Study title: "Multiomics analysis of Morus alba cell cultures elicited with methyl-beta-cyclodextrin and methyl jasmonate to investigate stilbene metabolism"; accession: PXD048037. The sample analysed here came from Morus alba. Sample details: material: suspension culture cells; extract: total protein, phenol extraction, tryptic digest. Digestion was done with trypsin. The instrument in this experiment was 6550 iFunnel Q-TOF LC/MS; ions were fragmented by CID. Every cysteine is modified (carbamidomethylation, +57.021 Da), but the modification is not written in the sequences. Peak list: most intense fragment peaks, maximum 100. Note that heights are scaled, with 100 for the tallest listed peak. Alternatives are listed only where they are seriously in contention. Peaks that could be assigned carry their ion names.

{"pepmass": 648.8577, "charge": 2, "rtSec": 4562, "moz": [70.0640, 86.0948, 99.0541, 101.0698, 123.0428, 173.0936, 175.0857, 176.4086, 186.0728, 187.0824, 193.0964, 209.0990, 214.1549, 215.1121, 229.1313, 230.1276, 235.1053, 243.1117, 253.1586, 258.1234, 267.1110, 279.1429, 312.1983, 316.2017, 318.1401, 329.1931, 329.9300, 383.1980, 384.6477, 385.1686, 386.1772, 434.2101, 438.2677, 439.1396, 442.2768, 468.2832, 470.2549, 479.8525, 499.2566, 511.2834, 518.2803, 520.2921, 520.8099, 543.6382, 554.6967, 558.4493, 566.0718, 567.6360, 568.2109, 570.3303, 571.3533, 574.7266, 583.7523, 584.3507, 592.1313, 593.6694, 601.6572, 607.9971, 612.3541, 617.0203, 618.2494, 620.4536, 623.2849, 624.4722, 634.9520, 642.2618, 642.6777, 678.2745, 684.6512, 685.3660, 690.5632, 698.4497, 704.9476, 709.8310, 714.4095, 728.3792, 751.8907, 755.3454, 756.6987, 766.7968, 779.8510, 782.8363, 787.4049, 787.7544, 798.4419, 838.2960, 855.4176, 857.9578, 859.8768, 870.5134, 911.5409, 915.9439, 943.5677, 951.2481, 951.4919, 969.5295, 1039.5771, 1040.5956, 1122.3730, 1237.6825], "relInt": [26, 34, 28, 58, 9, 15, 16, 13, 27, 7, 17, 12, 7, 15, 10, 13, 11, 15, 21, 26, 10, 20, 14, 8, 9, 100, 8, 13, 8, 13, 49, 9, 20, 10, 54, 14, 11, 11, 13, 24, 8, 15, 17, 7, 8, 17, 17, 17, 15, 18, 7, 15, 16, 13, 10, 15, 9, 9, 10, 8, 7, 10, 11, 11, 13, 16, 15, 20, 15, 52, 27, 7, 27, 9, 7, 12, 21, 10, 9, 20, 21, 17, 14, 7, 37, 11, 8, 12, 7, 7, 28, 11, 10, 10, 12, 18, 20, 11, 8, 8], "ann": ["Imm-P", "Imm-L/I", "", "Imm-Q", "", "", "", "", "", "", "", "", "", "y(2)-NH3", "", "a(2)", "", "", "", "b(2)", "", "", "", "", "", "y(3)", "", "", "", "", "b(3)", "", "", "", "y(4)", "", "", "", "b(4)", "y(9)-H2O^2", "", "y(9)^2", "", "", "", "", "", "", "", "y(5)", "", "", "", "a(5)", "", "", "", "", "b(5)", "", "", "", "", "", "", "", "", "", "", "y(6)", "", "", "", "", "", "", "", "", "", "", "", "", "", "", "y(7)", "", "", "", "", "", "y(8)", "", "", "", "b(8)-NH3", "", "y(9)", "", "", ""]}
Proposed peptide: AWQILDQIPGR (99%)
Calculated monoisotopic mass: 1295.6986 Da
Precursor mass error: +1.7 ppm
Explained intensity: 38%
Bonds covered: 7 of 10
Neutral mass: 1295.701 Da